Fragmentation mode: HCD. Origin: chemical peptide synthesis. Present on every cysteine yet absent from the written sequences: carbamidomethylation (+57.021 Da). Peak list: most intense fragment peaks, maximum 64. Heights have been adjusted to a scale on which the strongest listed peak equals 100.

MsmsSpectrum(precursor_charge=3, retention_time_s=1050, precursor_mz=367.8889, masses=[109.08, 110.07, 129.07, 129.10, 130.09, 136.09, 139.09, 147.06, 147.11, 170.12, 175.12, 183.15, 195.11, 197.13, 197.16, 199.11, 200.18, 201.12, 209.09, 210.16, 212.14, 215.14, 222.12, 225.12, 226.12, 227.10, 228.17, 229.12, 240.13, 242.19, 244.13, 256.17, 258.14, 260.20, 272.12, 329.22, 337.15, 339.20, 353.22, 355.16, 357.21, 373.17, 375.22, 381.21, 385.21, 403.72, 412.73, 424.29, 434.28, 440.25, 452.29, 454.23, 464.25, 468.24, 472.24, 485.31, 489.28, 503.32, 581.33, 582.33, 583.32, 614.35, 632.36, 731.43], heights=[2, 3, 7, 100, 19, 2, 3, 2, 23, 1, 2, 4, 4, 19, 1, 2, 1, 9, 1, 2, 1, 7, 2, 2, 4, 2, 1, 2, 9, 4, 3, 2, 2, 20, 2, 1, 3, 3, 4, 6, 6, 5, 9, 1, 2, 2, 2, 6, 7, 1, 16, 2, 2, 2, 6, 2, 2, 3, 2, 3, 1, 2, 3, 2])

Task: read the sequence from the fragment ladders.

The 3+ precursor at m/z 367.8889 corresponds to a neutral mass of 1100.645 Da.

y-ion series, C-terminus onward, starting at 19.018 (water plus a proton):
y1 147.11: +128.09 = K
y2 260.20: +113.09 = L/I
y3 375.22: +115.02 = D
y4 503.32: +128.10 = K
y5 632.36: +129.04 = E
y6 731.43: +99.07 = V
Gap from the last y ion to MH+: 370.22 = unidentified residues

Combined: (370.22 Da)VEKDLK. These steps give only the mass of each gap. Leu and Ile weigh the same, so both are written L.

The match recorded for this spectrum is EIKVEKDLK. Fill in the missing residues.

- EIK: calculated 370.222, observed 370.22
Calculated mass 1100.644 Da; observed 1100.645 Da.

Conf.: confident
Annotation: 129.10 [y1-H2O], 147.11 [y1], 260.20 [y2], 130.09 [y1-NH3], 452.29 [b4-H2O], 375.22 [y3], 215.14 [a2], 355.16 [int. EKD-H2O], 472.24 [int. VEKD], 357.21 [y3-H2O], 373.17 [int. EKD], 353.22 [b3-H2O], 242.19 [y2-H2O], 503.32 [y4], 632.36 [y5], 412.73 [b7-H2O 2+], 731.43 [y6], 485.31 [y4-H2O], 581.33 [b5-H2O], 614.35 [y5-H2O], 225.12 [b2-H2O]